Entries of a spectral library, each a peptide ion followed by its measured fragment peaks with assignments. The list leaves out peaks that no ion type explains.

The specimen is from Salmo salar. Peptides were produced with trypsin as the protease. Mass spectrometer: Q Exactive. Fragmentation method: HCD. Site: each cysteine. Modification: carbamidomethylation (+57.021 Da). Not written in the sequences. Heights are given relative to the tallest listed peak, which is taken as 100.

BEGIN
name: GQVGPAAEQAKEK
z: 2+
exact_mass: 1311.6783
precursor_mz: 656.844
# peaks
101.072  3 (Q immonium) | 129.102  11 (y1-H2O) |
130.087  6 (y1-NH3) | 141.103  4 (int PA-CO) |
147.113  7 (y1) | 155.082  5 (int GP) |
158.092  3 (a2) | 169.061  32 (b2-NH3) |
169.098  5 (int PA) | 186.087  100 (b2) |
226.118  6 (int GPA) | 240.134  7 (int PAA) |
258.145  4 (y2-H2O) | 276.155  6 (y2) |
285.156  7 (b3) | 297.157  7 (int GPAA) |
325.152  6 (b4-NH3) | 342.178  4 (b4) |
475.286  8 (y4) | 486.262  22 (y9++) |
514.775  23 (y10++) | 564.308  13 (y11++) |
603.347  4 (y5) | 732.385  8 (y6) |
803.424  11 (y7) | 874.468  5 (y8) |
971.511  18 (y9) | 1010.516  3 (y10-H2O) |
1028.536  29 (y10) | 1127.591  10 (y11)
END
Est. probability: 99%

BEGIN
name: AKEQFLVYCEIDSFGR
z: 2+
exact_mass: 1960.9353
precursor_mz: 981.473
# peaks
102.055  7 (E immonium) | 120.081  22 (F immonium) |
136.075  6 (Y immonium) | 175.119  13 (y1) |
183.112  10 (b2-NH3) | 200.139  68 (b2) |
215.114  6 (y2-NH3) | 232.140  15 (y2) |
233.165  6 (int FL-CO) | 240.098  19 (int EQ-H2O) |
248.139  6 (int QF-CO) | 258.107  22 (int EQ) |
261.159  9 (int FL) | 276.133  9 (int QF) |
311.170  25 (b3-H2O) | 329.180  29 (b3) |
379.208  7 (y3) | 387.165  29 (int EQF-H2O) |
389.218  10 (int QFL) | 405.175  26 (int EQF) |
439.228  6 (b4-H2O) | 440.214  8 (b4-NH3) |
457.237  9 (b4) | 466.241  87 (y4) |
518.257  6 (int EQFL) | 576.310  6 (a5) |
581.267  27 (y5) | 587.279  10 (b5-NH3) |
604.308  10 (b5) | 689.396  9 (a6) |
694.353  18 (y6) | 700.364  8 (b6-NH3) |
717.391  11 (b6) | 799.435  6 (b7-NH3) |
816.457  13 (b7) | 823.391  14 (y7) |
972.963  7 (precursor-NH3++) | 983.421  40 (y8) |
1146.487  100 (y9) | 1245.555  72 (y10) |
1358.638  44 (y11) | 1505.710  26 (y12) |
1633.752  7 (y13)
END
Est. probability: 99%

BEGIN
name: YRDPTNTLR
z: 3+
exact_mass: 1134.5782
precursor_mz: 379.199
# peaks
112.087  4 (R-NH3 immonium) | 136.075  100 (Y immonium) |
158.092  6 (y1-NH3) | 175.118  43 (y1) |
186.123  4 (y3-H2O++) | 195.128  4 (y3++) |
198.086  4 (int TN-H2O) | 216.098  6 (int TN) |
218.102  15 (b3++) | 243.143  3 (y4-H2O++) |
271.178  5 (y2-NH3) | 272.135  6 (int RD) |
288.202  25 (y2) | 308.146  5 (b5-H2O++) |
320.170  10 (b2) | 389.249  31 (y3) |
417.188  5 (b3-H2O) | 418.172  5 (b3-NH3) |
435.197  84 (b3) | 485.279  10 (y4-H2O) |
486.266  28 (y4-NH3) | 503.291  54 (y4) |
532.251  10 (b4) | 587.310  4 (y5-NH3) |
615.286  9 (b5-H2O) | 633.298  3 (b5)
END
Est. probability: 99%

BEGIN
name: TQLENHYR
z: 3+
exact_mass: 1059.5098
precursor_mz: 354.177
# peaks
101.072  14 (Q immonium) | 102.055  21 (E immonium) |
110.072  100 (H immonium) | 136.075  27 (Y immonium) |
175.119  64 (y1) | 212.103  16 (b2-H2O) |
215.139  51 (int LE-CO) | 225.124  14 (int LE-H2O) |
230.114  35 (b2) | 238.125  43 (y3++) |
243.134  25 (int LE) | 252.110  16 (int NH) |
286.633  22 (y4-NH3++) | 295.146  43 (y4++) |
338.182  86 (y2) | 350.661  56 (y5-H2O++) |
359.667  18 (y5++) | 416.212  49 (y6++) |
471.231  22 (y7-H2O++) | 471.724  46 (y7-NH3++) |
475.240  39 (y3) | 572.262  18 (y4-NH3) |
589.287  56 (y4) | 700.317  10 (y5-H2O) |
701.302  10 (y5-NH3) | 718.320  44 (y5)
END
Est. probability: 99%

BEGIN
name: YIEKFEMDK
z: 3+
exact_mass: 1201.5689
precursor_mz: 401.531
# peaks
102.055  6 (E immonium) | 104.053  2 (M immonium) |
120.081  10 (F immonium) | 129.102  64 (y1-H2O) |
130.086  18 (y1-NH3) | 136.076  100 (Y immonium) |
147.113  22 (y1) | 215.139  9 (int IE-CO) |
243.132  5 (int IE) | 249.122  2 (int FE-CO) |
249.160  21 (a2) | 262.140  9 (y2) |
277.118  6 (int FE) | 371.229  2 (int IEK) |
387.202  3 (int EKF-H2O) | 390.685  2 (y6-NH3++) |
393.180  9 (y3) | 399.196  2 (y6++) |
405.213  2 (int EKF) | 454.713  7 (y7-H2O++) |
504.214  3 (y4-H2O) | 522.221  5 (y4) |
669.291  13 (y5) | 797.385  6 (y6) |
926.423  3 (y7)
END
Est. probability: 99%

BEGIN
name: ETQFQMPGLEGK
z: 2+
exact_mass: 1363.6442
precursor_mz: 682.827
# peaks
101.072  51 (Q immonium) | 102.055  9 (a1) |
120.081  42 (F immonium) | 129.102  100 (y1-H2O) |
130.087  17 (y1-NH3) | 147.113  28 (y1) |
204.135  21 (y2) | 213.087  18 (b2-H2O) |
268.167  8 (int PGL) | 315.167  11 (y3-H2O) |
333.180  11 (y3) | 341.146  42 (b3-H2O) |
397.207  20 (int PGLE) | 446.258  8 (y4) |
488.214  11 (b4-H2O) | 503.284  8 (y5) |
582.326  7 (y6-H2O) | 600.336  99 (y6) |
731.376  32 (y7) | 842.412  15 (y8-NH3) |
1006.495  16 (y9)
END
Est. probability: 99%